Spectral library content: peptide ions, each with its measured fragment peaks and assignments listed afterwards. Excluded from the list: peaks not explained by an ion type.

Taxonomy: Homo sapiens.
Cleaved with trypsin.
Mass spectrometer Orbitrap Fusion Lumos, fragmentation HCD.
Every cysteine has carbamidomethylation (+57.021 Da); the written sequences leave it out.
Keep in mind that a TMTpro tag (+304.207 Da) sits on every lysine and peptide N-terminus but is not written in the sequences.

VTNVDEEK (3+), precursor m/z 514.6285
281.680 82 y2-H2O++
305.214 222 tag ion
404.283 103 b1+
451.321 999 y1+
562.353 187 y2-H2O+
580.363 612 y2+
619.374 224 b3+
ID confidence: 95%

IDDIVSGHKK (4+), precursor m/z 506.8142
110.072 146 Imm-H
195.088 25 GH internal
231.061 16 DD internal
282.120 26 SGH internal
305.215 104 tag ion
340.899 83 y3+++
359.906 29 y4+++
388.918 46 y5+++
390.305 20 a1+
418.300 103 b1+
421.940 27 y6+++
442.316 173 y2++
451.321 269 y1+
510.846 99 y3++
533.327 106 b2+
539.357 142 y4++
573.868 25 y5-H2O++
582.873 440 y5++
632.407 134 y6++
648.354 999 b3+
714.424 19 SGHK internal
733.443 49 a4+
761.438 429 b4+
803.975 25 y9++
860.508 52 b5+
986.558 20 b7-H2O+
ID confidence: 99%